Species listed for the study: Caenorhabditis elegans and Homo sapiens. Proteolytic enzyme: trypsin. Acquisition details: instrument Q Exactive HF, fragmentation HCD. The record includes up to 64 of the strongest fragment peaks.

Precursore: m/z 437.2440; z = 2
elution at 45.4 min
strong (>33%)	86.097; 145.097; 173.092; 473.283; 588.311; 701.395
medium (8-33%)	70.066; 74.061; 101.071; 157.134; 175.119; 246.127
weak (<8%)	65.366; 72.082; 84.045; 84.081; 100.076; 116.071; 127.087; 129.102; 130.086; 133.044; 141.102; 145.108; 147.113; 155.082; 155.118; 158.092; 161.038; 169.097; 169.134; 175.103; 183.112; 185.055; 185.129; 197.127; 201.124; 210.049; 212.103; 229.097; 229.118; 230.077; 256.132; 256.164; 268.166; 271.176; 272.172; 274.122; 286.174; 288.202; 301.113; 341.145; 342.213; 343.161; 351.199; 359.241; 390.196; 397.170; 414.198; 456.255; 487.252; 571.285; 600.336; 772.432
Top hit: TALDNAIR (prob. 99%)
Mods: none
Elemental formula: C36H64N12O13
Monoisotopic mass: 872.4716 Da
Precursor error: +2.1 ppm
Matched intensity: 78%
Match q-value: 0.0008
Order not fixed by the main ion series: none
Peaks accounted for: 175.119 -> y1 +R; 288.202 -> y2 +I; 359.241 -> y3 +A; 473.283 -> y4 +N; 588.311 -> y5 +D; 701.395 -> y6 +L; 351.199 -> y6²⁺; 772.432 -> y7 +A; 173.092 -> b2 +TA; 286.174 -> b3 +L; 158.092 -> y1-NH3; 271.176 -> y2-NH3; 342.213 -> y3-NH3; 456.255 -> y4-NH3; 571.285 -> y5-NH3; 155.082 -> b2-H2O; 268.166 -> b3-H2O; 74.061 -> a1; 145.097 -> a2; 157.134 -> internal AL-CO; 185.129 -> internal AL; 201.124 -> internal LD-CO; 229.118 -> internal LD; 230.077 -> internal DN; 301.113 -> internal DNA; 343.161 -> internal LDN; 414.198 -> internal ALDN; 86.097 -> imm(L/I)